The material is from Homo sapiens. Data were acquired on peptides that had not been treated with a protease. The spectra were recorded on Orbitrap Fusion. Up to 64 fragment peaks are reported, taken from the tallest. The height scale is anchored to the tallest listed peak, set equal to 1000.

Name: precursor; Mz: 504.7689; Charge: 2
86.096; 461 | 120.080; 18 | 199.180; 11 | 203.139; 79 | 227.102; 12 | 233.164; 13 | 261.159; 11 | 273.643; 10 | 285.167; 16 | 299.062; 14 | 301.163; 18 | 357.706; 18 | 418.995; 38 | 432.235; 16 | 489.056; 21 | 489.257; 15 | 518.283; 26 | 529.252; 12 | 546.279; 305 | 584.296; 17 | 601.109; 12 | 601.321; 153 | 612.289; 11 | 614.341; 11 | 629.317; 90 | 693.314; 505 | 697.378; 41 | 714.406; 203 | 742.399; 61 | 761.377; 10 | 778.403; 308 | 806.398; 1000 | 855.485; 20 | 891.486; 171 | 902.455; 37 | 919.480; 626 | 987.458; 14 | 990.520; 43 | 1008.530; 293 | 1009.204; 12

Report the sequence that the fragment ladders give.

Taking the precursor at m/z 504.7689 with its charge of 2+, we get a neutral mass of 1007.523 Da.

b ladder, starting at 1.007 for a proton, read from the N-terminus:
b2 285.167: +284.160 = perhaps Q + R (order unknown)
b3 432.235: +147.068 = F
b4 489.257: +57.022 = G
b5 546.279: +57.022 = G
b6 693.314: +147.035 = M(+15.99)
b7 806.398: +113.084 = L/I
b8 919.480: +113.082 = L/I
Beyond the last b ion, up to the whole peptide (MH+, less water): 71.04 = A

From these steps alone: (284.160 Da)FGGM[Oxidation]LLA. L stands for leucine or isoleucine, which have the same mass.

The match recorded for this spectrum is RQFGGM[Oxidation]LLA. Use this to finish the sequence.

RQ weighs 284.160, for the gap of 284.160.
Whole peptide: calculated 1007.522 Da, measured 1007.523.

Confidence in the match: 99%
What each peak is: 86.096: immonium L/I, 120.080: immonium F, 203.139: y2, 273.643: b5++, 285.167: b2, 432.235: b3, 489.257: b4, 518.283: a5, 529.252: b5-NH3, 546.279: b5, 629.317: b6-CH4SO, 693.314: b6, 742.399: b7-CH4SO, 778.403: a7, 806.398: b7, 855.485: b8-CH4SO, 891.486: a8, 902.455: b8-NH3, 919.480: b8, 1008.530: precursor